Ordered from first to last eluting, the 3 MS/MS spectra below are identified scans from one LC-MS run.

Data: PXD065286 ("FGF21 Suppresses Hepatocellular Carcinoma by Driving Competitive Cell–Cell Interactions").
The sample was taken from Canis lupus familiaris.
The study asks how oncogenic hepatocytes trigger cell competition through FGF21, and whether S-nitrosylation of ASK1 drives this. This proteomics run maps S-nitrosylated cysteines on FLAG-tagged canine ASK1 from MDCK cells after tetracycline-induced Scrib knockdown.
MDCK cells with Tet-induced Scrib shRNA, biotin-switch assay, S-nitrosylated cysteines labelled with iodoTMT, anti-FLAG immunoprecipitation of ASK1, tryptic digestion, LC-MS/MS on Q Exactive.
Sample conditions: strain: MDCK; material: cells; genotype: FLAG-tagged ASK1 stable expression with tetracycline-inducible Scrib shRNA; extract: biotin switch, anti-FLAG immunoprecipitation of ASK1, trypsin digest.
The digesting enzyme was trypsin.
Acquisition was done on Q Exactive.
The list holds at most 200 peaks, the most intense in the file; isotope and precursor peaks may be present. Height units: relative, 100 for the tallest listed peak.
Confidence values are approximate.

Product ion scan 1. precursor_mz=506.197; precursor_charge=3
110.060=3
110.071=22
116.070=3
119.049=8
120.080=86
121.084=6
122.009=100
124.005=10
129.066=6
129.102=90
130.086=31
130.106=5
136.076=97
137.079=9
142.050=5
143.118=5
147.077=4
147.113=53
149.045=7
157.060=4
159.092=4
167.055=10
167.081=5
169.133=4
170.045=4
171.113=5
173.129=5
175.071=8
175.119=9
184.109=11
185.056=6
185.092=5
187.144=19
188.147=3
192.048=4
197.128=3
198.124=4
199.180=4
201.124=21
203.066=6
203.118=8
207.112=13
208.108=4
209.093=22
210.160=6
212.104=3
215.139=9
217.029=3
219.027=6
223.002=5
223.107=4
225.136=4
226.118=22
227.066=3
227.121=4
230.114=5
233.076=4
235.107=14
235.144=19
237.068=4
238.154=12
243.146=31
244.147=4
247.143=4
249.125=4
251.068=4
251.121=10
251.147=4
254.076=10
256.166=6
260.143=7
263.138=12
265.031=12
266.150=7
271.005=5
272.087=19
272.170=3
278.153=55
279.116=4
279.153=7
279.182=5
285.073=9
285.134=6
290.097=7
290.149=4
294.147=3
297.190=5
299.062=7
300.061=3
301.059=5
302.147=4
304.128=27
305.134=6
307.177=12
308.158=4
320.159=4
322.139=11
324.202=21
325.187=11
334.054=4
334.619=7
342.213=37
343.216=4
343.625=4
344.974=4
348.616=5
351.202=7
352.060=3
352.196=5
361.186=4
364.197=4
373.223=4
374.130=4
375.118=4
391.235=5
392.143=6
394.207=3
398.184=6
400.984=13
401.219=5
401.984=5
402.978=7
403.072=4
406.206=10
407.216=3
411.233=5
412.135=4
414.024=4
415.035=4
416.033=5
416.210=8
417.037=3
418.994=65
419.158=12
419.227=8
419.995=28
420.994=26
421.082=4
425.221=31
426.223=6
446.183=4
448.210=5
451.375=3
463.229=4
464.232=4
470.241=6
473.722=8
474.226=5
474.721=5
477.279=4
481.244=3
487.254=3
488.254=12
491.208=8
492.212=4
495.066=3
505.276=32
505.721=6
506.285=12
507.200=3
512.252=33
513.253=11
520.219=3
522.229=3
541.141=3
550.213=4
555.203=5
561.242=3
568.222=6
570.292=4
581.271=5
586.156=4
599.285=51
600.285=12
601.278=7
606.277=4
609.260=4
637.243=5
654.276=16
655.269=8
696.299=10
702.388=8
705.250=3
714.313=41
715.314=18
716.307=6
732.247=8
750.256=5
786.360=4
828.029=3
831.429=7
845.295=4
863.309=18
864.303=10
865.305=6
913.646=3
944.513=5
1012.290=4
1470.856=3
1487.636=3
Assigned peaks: imm F 120.080, imm F isotope 121.084, y1-H2O 129.102, y1-NH3 130.086, y1-H2O isotope 130.106, imm Y 136.076, imm Y isotope 137.079, int(SS-CO) 147.077, y1 147.113, int(SS-H2O) 157.060, int(SS) 175.071, int(DS-H2O) 185.056, int(DS) 203.066, int(SF-CO) 207.112, b2-H2O 225.136, b2-NH3 226.118, b2-NH3 isotope 227.121, int(SF) 235.107, int(VY-CO) 235.144, b2 243.146, b2 isotope 244.147, int(FM-CO) 251.121, y2-H2O 260.143, int(VY) 263.138, int(C[+45.9877]D) 265.031, int(DSS-H2O) 272.087, y2 278.153, int(FM) 279.116, int(DSS) 290.097, int(SSF-H2O) 304.128, int(SSF-H2O) isotope 305.134, int(SSF) 322.139, b3-H2O 324.202, b3-NH3 325.187, int(C[+45.9877]DS-H2O) 334.054, b3 342.213, b3 isotope 343.216, int(C[+45.9877]DS) 352.060, int(KVY) 391.235, int(VYC[+45.9877]) 412.135, int(C[+45.9877]C[+45.9877]D) 414.024, y3 425.221, y3 isotope 426.223, b4-NH3 488.254, y4 512.252, y4 isotope 513.253, y5-H2O 581.271, y5 599.285, y5 isotope 600.285, b5-NH3 637.243, b5 654.276, y6-H2O 696.299, y6 714.313, y6 isotope 715.314, y7-H2O 845.295, y7 863.309
Candidate peptides:
#1 NKVYC[+45.9877]C[+45.9877]DSSFMK	fairly high
Protein: mitogen-activated protein kinase kinase kinase (MAP3K5, A0A8C0M897)
Protein's organism: Canis lupus

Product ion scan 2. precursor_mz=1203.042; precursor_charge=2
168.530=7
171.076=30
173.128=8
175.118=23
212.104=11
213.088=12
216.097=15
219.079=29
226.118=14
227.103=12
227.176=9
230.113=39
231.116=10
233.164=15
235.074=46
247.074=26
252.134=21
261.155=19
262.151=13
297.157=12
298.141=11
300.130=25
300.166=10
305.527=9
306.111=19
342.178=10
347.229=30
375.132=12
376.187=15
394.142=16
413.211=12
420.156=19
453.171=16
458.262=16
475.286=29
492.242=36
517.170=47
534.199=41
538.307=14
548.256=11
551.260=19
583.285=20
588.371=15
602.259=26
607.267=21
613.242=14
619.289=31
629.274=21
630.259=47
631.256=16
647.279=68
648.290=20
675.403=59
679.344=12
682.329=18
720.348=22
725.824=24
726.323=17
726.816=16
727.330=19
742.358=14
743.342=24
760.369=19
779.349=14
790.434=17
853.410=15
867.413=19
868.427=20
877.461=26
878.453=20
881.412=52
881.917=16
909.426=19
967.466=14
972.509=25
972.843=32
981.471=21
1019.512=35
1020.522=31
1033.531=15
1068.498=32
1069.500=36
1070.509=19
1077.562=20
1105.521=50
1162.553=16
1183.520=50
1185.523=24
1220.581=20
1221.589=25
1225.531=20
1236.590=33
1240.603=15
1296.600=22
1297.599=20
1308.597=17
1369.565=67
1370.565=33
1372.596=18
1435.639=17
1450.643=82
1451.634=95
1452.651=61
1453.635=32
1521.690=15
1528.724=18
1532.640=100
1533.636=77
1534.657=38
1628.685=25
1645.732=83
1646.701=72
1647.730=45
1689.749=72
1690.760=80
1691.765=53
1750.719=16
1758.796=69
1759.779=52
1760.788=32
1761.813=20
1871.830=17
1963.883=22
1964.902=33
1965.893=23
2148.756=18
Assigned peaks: b2-CH4SO 171.076, b2 235.074, int(ANN) 300.130, b3 306.111, int(NNI) 342.178, y3 347.229, int(ANNI) 413.211, b4 420.156, y4-NH3 458.262, y4 475.286, b5-NH3 517.170, b5 534.199, b6-CH4SO 583.285, y5 588.371, a6 619.289, b6-H2O 629.274, b6-NH3 630.259, b6 647.279, y6 675.403, b7-H2O 742.358, b7-NH3 743.342, b7 760.369, y7 790.434, y8 877.461, b9-CH4SO 972.509, b10 1185.523, y11 1220.581, y11 isotope 1221.589, y12 1369.565, y12 isotope 1370.565, y13 1532.640, y13 isotope 1533.636, y14-NH3 1628.685, y14 1645.732, y15 1758.796
Candidate peptides:
#1 SM[+15.9949]ANNIILYC[+45.9877]DNNSDSLQSLK	fairly high
Protein: mitogen-activated protein kinase kinase kinase (MAP3K5, A0A8C0M897)
Protein's organism: Canis lupus

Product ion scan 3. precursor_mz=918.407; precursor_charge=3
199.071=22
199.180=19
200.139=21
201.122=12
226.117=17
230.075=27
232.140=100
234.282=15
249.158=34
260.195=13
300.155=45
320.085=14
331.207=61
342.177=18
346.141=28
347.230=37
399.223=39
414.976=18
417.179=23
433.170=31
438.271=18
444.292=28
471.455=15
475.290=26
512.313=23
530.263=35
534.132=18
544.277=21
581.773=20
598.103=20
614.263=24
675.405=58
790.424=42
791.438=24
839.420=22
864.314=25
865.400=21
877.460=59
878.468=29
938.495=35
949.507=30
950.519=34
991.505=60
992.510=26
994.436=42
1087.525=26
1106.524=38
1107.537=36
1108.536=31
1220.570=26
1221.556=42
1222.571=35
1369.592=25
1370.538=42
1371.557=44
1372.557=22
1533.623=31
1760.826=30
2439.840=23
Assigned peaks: b2-H2O 199.071, y2 260.195, int(NNI) 342.177, b3-H2O 346.141, y3 347.230, b4-H2O 433.170, y4 475.290, y6 675.405, y7 790.424, b8-NH3 864.314, y8 877.460, y8 isotope 878.468, y9 991.505, y9 isotope 992.510, b9 994.436, y10 1106.524, y11 1221.556, y12 1370.538, y13 1533.623
Candidate peptides:
#1 ESFSMANNIILYC[+45.9877]DN[+0.9840]NSDSLQSLK	fairly high
Protein: mitogen-activated protein kinase kinase kinase (MAP3K5, A0A8C0M897)
Protein's organism: Canis lupus